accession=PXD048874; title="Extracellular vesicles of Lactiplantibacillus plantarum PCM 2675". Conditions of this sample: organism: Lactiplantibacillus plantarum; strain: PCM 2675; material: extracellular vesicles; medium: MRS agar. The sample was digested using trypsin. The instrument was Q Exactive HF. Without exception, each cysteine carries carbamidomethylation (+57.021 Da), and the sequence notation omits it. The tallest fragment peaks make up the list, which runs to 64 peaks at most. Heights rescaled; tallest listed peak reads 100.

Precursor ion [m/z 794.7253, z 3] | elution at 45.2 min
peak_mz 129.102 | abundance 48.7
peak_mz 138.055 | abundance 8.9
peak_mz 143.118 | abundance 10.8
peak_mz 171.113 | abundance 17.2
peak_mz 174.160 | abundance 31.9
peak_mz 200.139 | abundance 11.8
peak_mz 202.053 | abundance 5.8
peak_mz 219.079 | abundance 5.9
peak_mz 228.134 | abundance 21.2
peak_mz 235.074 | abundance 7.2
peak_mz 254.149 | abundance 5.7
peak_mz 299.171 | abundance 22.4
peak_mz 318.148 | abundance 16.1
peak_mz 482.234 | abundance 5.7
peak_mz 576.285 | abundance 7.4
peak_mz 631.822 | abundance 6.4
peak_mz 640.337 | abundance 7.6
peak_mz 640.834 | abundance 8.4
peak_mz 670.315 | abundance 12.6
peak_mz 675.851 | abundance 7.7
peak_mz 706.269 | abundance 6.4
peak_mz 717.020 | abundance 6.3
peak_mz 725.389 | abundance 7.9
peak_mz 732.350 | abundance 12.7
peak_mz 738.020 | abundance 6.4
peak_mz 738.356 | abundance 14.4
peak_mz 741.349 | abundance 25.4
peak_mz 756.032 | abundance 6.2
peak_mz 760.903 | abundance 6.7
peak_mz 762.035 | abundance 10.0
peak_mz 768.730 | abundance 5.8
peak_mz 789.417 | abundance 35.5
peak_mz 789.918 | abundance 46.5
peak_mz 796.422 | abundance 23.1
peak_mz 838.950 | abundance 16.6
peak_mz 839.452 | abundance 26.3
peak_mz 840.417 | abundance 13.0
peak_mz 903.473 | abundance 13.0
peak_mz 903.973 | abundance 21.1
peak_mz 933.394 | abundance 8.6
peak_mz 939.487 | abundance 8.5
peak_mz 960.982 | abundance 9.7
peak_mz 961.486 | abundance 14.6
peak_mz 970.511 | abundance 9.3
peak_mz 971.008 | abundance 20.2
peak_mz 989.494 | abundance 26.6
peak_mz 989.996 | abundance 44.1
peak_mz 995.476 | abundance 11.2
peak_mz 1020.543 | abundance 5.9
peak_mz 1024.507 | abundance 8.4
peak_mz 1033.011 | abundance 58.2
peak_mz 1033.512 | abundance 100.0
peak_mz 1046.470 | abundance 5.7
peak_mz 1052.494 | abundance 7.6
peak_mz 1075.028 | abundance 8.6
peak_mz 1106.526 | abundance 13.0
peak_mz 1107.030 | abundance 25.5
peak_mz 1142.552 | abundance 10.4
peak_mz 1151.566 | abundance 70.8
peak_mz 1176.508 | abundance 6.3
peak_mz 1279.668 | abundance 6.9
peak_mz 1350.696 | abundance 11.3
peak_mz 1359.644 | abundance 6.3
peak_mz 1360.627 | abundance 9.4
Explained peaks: y4 482.234, y6 +TS 670.315, y7 +A 741.349, y8 +V 840.417, y9 +V 939.487, y11 +PD 1151.566, y11++ 576.285, y12 +K 1279.668, y12++ 640.337, y13 +A 1350.696, y13++ 675.851, y14++ +V 725.389, y15++ +A 760.903, y16++ +G 789.417, y17++ +V 838.950, y18++ +E 903.473, y19++ +D 960.982, y20++ +G 989.494, y21++ +S 1033.011, y22++ +M[Oxidation] 1106.526, y22+++ 738.020, b2 +VA 171.113, b3 +M[Oxidation] 318.148, b7 706.269, b10 +VGA 933.394, y12-NH3++ 631.822, b3-CH4SO 254.149, a2 143.118, AK internal 200.139, AM[Oxidation] internal 219.079, VGA internal 228.134, M[Oxidation]S internal 235.074, GAVA internal 299.171, y12++ isotope 640.834, y22+++ isotope 738.356, y16++ isotope 789.918, y17++ isotope 839.452, y18++ isotope 903.973, y19++ isotope 961.486, y20++ isotope 989.996, y21++ isotope 1033.512, y22++ isotope 1107.030
Call: VAM[Oxidation]SGDEVGAVAKPDVVATSGSYR
Conf.: 99%
Next best: nothing close
Monoisotopic mass: 2381.1533 Da; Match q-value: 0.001; Observed mass: 2381.154 Da